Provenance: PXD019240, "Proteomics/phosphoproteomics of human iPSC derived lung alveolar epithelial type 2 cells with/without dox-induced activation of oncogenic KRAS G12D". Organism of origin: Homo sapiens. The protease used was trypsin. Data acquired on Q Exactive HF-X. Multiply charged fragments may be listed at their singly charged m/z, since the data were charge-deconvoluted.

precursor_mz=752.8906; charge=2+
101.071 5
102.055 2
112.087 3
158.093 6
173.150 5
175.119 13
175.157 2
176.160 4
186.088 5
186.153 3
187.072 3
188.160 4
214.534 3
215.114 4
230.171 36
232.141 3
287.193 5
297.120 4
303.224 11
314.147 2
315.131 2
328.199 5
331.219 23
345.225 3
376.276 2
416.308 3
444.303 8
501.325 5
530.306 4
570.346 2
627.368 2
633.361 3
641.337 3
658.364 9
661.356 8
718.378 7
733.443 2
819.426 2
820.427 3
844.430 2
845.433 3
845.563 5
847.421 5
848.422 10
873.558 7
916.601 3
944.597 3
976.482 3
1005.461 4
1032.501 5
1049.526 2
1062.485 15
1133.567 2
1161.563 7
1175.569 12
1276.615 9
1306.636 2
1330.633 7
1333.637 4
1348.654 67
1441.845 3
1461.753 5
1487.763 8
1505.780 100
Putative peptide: (tmt)-TLGC(cam)GEQGQLGR
Assignment confidence: very high
PTMs: a TMT 6/10/11-plex tag on the N-terminus and carbamidomethylation on C4; Elemental formula: C58[13C]4H106N19[15N]O21S; Calculated mass: 1503.7667 Da; Intensity explained: 36%; Precursor neutral mass: 1503.767 Da; Specificity: one end was not made by the enzyme; Order not shown by the fragments: none
What each peak is: y1 = 175.119, y2 = 232.141, y3 = 345.225, y5 = 530.306, y6 = 658.364, y8 = 844.430, b1 = 331.219, b2 = 444.303, b3 = 501.325, b4 = 661.356, b5 = 718.378, b6 = 847.421, b8 = 1032.501, y1-NH3 = 158.093, y2-NH3 = 215.114, y3-NH3 = 328.199, y6-NH3 = 641.337, a1 = 303.224, a2 = 416.308, a4 = 633.361, a6 = 819.426, GEQ-H2O internal = 297.120, QGQ internal = 314.147, GEQ internal = 315.131, imm. Q = 101.071, imm. E = 102.055, imm. R-NH3 = 112.087, whole tag = 230.171